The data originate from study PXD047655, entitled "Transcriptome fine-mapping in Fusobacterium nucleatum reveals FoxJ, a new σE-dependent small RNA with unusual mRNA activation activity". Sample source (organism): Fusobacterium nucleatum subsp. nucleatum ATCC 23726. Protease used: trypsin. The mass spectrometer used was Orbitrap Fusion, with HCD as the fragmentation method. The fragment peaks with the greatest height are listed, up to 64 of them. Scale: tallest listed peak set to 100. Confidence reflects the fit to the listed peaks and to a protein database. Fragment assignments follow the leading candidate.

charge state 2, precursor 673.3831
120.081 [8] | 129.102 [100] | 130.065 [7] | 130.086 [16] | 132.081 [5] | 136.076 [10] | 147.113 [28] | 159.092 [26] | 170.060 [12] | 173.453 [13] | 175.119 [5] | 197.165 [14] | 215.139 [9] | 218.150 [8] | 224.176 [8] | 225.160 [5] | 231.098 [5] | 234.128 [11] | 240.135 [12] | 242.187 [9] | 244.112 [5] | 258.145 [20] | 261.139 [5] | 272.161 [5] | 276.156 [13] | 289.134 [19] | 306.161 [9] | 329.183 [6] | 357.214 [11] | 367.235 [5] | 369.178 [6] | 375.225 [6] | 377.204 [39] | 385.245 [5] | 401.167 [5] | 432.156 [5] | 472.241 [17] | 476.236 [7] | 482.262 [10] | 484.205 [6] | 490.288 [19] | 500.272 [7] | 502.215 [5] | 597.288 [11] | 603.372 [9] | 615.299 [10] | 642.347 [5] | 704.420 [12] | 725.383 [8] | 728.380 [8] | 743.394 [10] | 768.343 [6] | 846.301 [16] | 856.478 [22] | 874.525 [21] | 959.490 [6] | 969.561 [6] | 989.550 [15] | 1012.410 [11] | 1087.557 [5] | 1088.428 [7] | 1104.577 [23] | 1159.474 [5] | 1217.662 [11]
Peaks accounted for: 147.113 y(1) +K, 276.156 y(2) +E, 377.204 y(3) +T, 490.288 y(4) +I, 603.372 y(5) +L, 704.420 y(6) +T, 874.525 y(8) +GI, 989.550 y(9) +N[Deamidated], 1104.577 y(10) +D, 1217.662 y(11) +L, 242.187 b(2) +KL, 357.214 b(3) +D, 472.241 b(4) +N[Deamidated], 642.347 b(6) +GI, 743.394 b(7) +T, 856.478 b(8) +L, 969.561 b(9) +I, 129.102 y(1)-H2O, 130.086 y(1)-NH3, 258.145 y(2)-H2O, 1087.557 y(10)-NH3, 224.176 b(2)-H2O, 225.160 b(2)-NH3, 725.383 b(7)-H2O, 215.139 internal-IT, 231.098 internal-TE, 272.161 internal-GIT, 385.245 internal-GITL, 401.167 internal-LDN[Deamidated]G
Match: KLDN[Deamidated]GITLITEK [0.99]
Modifications: deamidation on N4 | Monoisotopic mass: 1344.7500 Da | Precursor mass error: +1.2 ppm | Backbone bonds with an ion: 10 of 11 | Protein: Peptidase M16 inactive domain protein (HMPREF0397_0164, D5RAC9) | Observed mass: 1344.752 Da